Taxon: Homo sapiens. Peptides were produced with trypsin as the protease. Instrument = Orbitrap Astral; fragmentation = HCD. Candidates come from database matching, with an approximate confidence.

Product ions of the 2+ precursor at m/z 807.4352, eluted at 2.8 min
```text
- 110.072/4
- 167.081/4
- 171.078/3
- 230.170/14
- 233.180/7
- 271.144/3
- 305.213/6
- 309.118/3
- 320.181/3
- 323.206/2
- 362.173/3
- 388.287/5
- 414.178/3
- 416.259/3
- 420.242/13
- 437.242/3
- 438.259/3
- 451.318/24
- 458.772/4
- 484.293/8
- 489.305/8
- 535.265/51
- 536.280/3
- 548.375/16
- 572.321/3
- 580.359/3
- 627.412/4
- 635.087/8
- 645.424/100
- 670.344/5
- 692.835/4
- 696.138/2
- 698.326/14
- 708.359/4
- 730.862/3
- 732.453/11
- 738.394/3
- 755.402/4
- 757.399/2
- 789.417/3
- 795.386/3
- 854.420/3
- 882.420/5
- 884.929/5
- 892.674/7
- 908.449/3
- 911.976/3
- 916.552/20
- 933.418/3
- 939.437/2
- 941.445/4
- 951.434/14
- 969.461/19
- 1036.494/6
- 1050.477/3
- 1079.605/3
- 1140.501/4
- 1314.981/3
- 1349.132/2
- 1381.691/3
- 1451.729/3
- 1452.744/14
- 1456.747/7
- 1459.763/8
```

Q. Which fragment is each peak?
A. 451.318 -> y(1); 548.375 -> y(2); 645.424 -> y(3); 732.453 -> y(4); 916.552 -> y(6); 458.772 -> y(6)++; 1079.605 -> y(7); 420.242 -> b(1); 535.265 -> b(2); 698.326 -> b(3); 795.386 -> b(4); 882.420 -> b(5); 969.461 -> b(6); 627.412 -> y(3)-H2O; 951.434 -> b(6)-H2O; 670.344 -> a(3); 854.420 -> a(5); 305.213 -> tag ion

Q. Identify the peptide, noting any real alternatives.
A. (+304.21)-DDYPSSPPK(+304.21) (99%)

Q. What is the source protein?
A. SUMO-conjugating enzyme UBC9 (UBE2I, P63279), residues 66 to 74.

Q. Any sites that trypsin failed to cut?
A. No, none.

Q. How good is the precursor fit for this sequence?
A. The calculated value is m/z 807.4370, and the resulting error is -2.2 ppm.